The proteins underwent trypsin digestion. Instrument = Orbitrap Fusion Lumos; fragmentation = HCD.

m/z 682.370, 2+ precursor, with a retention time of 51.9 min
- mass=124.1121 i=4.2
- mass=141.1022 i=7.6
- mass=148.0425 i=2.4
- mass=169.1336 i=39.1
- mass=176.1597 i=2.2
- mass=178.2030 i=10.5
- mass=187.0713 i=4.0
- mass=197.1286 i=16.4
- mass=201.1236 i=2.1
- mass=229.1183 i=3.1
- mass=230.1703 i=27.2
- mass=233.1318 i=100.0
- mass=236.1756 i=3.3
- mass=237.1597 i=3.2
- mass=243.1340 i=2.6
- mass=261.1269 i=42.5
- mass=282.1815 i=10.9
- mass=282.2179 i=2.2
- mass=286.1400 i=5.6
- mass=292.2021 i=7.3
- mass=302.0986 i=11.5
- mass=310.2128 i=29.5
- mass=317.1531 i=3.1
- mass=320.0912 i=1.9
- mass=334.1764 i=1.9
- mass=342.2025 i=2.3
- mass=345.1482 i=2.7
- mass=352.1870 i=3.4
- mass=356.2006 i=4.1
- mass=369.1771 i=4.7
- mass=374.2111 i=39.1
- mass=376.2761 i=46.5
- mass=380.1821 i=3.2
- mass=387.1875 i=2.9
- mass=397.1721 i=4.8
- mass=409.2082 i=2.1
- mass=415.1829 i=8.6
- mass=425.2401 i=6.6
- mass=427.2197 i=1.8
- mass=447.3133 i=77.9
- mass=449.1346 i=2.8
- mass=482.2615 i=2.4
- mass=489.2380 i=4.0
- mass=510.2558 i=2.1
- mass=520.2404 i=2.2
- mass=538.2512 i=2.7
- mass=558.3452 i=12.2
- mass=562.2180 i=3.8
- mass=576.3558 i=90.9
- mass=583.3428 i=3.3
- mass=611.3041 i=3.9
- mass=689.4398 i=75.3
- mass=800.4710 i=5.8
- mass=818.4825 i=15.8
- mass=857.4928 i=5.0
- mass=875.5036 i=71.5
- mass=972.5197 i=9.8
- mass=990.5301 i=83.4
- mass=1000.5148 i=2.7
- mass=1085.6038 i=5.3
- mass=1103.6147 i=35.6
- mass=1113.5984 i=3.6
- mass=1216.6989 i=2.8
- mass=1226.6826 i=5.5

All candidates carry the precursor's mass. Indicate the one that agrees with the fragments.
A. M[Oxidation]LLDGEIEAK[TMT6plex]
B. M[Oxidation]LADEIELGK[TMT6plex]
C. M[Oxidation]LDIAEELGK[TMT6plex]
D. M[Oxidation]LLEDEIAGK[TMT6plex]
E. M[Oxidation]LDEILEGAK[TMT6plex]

M[Oxidation]LLDGEIEAK[TMT6plex] (A). Match counts for b and y ions: 12 for A, 4 for B, 6 for C, 6 for D and 5 for E.

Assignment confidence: confident, 99%
Assignments: 233.1318 a_2, 576.3558 y_3, 990.5301 y_7, 447.3133 y_2, 689.4398 y_4, 875.5036 y_6, 376.2761 y_1, 261.1269 b_2, 374.2111 b_3, 1103.6147 y_8, 310.2128 b_3-CH4SO, 230.1703 whole tag, 197.1286 b_2-CH4SO, 818.4825 y_5, 558.3452 y_3-H2O, 302.0986 int DGE, 972.5197 y_7-H2O, 415.1829 int LDGE, 425.2401 b_4-CH4SO, 800.4710 y_5-H2O, 286.1400 int LDG, 1085.6038 y_8-H2O, 857.4928 y_6-H2O, 356.2006 b_3-H2O, 489.2380 b_4, 187.0713 int GE, 611.3041 b_6-CH4SO, 229.1183 int LD, 1216.6989 y_9, 243.1340 int EI, 482.2615 b_5-CH4SO, 342.2025 int LLD, 201.1236 int LD-CO